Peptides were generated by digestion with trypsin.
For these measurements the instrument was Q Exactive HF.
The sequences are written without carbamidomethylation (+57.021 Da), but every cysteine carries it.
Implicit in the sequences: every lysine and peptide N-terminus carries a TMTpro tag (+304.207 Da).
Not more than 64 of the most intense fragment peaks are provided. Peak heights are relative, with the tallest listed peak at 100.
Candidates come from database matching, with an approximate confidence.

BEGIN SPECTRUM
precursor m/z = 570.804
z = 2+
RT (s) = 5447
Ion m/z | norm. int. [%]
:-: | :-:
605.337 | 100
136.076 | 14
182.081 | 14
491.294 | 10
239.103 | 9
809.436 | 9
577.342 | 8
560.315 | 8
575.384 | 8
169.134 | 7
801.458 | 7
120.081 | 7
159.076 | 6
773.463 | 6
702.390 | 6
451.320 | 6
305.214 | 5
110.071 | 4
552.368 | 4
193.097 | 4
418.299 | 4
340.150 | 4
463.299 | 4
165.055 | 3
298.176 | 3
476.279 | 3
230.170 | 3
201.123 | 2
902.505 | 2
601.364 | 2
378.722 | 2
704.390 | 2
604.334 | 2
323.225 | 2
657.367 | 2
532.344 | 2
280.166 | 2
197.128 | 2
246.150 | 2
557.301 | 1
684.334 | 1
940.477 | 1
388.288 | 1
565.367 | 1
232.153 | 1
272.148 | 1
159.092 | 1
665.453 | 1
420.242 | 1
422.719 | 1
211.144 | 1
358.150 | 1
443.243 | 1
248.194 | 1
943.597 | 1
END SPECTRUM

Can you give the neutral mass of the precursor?
1139.593 Da. Working: subtract the proton mass 1.00728 from the m/z, then multiply by 2.

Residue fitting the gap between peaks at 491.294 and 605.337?
A gap of 114.043 fits asparagine (N), residue mass 114.043.

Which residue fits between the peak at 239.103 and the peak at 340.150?
Gap 101.047: threonine (T), residue mass 101.048.

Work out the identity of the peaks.
182.081	y1 +Y
239.103	y2 +G
340.150	y3 +T
491.294	b1 +W
605.337	b2 +N
702.390	b3 +P
801.458	b4 +V
902.505	b5 +T
463.299	a1
577.342	a2
773.463	a4
159.076	int(TG)
169.134	int(PV-CO)
197.128	int(PV)
201.123	int(VT)
280.166	int(PVT-H2O)
298.176	int(PVT)
136.076	imm. Y
159.092	imm. W
305.214	cleaved tag

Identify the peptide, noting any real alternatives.
1. WNPVTGY (98%)

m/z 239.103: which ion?
m/z 239.103 is labelled y2, which refers to the last 2 residues (GY), charge 1+.

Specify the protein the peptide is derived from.
Tectonin beta-propeller repeat-containing protein 1 (Tecpr1, Q3ZBA0), residues 834 to 840.

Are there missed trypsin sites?
None present.

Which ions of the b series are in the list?
b1, b2, b3, b4 and b5.